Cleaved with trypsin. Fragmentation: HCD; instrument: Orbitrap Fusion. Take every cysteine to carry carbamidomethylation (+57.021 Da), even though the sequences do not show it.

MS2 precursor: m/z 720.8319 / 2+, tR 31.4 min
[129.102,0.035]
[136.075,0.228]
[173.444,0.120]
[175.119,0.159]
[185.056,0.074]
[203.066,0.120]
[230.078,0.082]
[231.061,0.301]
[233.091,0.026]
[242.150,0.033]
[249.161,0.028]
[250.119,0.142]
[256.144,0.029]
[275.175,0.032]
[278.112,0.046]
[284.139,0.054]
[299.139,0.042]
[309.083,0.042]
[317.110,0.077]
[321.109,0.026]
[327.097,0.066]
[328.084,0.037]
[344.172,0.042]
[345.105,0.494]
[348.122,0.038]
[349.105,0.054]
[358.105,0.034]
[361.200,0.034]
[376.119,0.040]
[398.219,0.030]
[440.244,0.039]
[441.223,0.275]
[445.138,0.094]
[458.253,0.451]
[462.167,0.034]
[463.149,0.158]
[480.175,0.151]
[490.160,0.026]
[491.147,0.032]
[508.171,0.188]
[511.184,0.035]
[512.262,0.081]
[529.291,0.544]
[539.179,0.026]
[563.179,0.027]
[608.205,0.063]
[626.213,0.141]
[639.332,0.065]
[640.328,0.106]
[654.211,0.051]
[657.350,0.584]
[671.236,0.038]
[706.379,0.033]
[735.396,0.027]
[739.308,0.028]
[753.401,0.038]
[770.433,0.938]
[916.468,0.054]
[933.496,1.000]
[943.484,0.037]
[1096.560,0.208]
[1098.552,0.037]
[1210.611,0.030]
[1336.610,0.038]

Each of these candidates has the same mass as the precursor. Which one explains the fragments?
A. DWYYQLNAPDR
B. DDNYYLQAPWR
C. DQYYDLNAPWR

Choose B, DDNYYLQAPWR. The b and y ion matches total 1 for A, 13 for B and 4 for C.

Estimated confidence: firm, 99%
Annotated peaks: 175.119: y1, 361.200: y2, 458.253: y3, 529.291: y4, 657.350: y5, 770.433: y6, 933.496: y7, 1096.560: y8, 1210.611: y9, 231.061: b2, 345.105: b3, 508.171: b4, 671.236: b5, 344.172: y2-NH3, 440.244: y3-H2O, 441.223: y3-NH3, 512.262: y4-NH3, 640.328: y5-NH3, 753.401: y6-NH3, 916.468: y7-NH3, 327.097: b3-H2O, 490.160: b4-H2O, 491.147: b4-NH3, 654.211: b5-NH3, 203.066: a2, 317.110: a3, 480.175: a4, 230.078: int(DN), 242.150: int(LQ), 250.119: int(NY-CO), 256.144: int(PW-CO), 278.112: int(NY), 284.139: int(PW), 136.075: imm(Y)